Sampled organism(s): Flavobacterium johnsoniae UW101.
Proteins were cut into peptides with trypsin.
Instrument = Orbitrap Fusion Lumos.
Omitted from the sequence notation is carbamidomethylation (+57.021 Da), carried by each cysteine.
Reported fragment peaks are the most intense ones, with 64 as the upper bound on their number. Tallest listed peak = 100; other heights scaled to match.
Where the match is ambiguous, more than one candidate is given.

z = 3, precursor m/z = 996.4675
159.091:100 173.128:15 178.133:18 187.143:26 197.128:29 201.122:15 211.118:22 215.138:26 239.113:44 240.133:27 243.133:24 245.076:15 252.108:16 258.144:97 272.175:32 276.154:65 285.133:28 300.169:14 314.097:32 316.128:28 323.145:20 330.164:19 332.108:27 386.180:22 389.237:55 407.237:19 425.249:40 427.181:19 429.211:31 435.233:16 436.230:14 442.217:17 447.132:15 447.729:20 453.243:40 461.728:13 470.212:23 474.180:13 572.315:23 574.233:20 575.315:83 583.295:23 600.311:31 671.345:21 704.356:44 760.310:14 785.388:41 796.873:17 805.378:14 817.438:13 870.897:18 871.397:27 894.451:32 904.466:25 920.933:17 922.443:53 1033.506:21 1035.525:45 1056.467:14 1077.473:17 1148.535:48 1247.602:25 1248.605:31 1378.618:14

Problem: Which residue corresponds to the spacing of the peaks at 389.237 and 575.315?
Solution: With a residue mass of 186.079, tryptophan (W) matches the gap of 186.078.

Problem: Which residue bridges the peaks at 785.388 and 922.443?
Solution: The interval measures 137.055 and matches histidine (H), residue mass 137.059.

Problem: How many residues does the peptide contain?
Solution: The peptide has 25 residues.

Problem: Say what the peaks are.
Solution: y2 +EK (276.154), y3 +I (389.237), y4 +W (575.315), y5 +E (704.356), y6 +I (817.438), y7 +S (904.466), y8 +E (1033.506), y9 +D (1148.535), y10 +V (1247.602), b2 +IT (215.138), b4 +TH (453.243), b5 +F (600.311), b6 +A (671.345), b7 +N (785.388), b8 +H (922.443), b8++ (461.728), b9 +L (1035.525), b14++ (805.378), b15++ +M (870.897), y2-H2O (258.144), y23-NH3++ (1378.618), b2-H2O (197.128), b4-H2O (435.233), b14-NH3++ (796.873), b19-NH3++ (1077.473), a2 (187.143), a4 (425.249), a5 (572.315), a8 (894.451), internal SI-CO (173.128), internal SI (201.122), internal TH-CO (211.118), internal TH (239.113), internal IE (243.133), internal DE (245.076), internal NH (252.108), internal WI-CO (272.175), internal HF (285.133), internal WI (300.169), internal DDT-H2O (314.097), internal EW (316.128), internal ANH (323.145), internal ESI (330.164), internal DDT (332.108), internal THF (386.180), internal IEW (429.211), internal ANHL (436.230), internal DDDT (447.132), internal HFAN (470.212), internal KDDD (474.180), W immonium (159.091), b15++ M+1 (871.397), y10 M+1 (1248.605)

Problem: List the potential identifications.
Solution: ITTHFANHLKDDDTMVDESIEWIEK (confident)